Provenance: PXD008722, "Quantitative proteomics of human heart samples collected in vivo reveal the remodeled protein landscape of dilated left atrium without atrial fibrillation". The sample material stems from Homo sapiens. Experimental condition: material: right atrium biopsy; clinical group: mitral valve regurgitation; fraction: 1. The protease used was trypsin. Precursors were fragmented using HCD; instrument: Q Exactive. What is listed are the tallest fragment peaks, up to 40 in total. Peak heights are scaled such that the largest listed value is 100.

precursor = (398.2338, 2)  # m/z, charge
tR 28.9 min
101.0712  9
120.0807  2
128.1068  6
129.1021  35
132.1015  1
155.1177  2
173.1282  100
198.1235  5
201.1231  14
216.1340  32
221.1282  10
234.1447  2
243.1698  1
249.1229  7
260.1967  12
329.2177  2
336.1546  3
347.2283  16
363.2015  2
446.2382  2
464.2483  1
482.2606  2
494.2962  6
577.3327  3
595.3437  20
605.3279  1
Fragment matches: {"132.1015": "y1", "260.1967": "y2", "347.2283": "y3", "494.2962": "y4", "595.3437": "y5", "201.1231": "b2", "243.1698": "y2-NH3", "329.2177": "y3-H2O", "577.3327": "y5-H2O", "173.1282": "a2", "198.1235": "int(SK-H2O)", "216.1340": "int(SK)", "221.1282": "int(TF-CO)", "249.1229": "int(TF)", "336.1546": "int(TFS)", "363.2015": "int(FSK)", "464.2483": "int(TFSK)", "120.0807": "F immonium"}
Match: TVTFSKL (confidence 0.99)
Modified residues: none; Chemical formula: C37H62N8O11; Error: -1.0 ppm; Explained intensity: 80%; Bond coverage: 5 of 6; Protein match: Delta(3,5)-Delta(2,4)-dienoyl-CoA isomerase, mitochondrial (ECH1, Q13011); Protein positions: 322-328; Organism: Homo sapiens; Precursor neutral mass: 794.453 Da; Order not shown by the fragments: T1-V2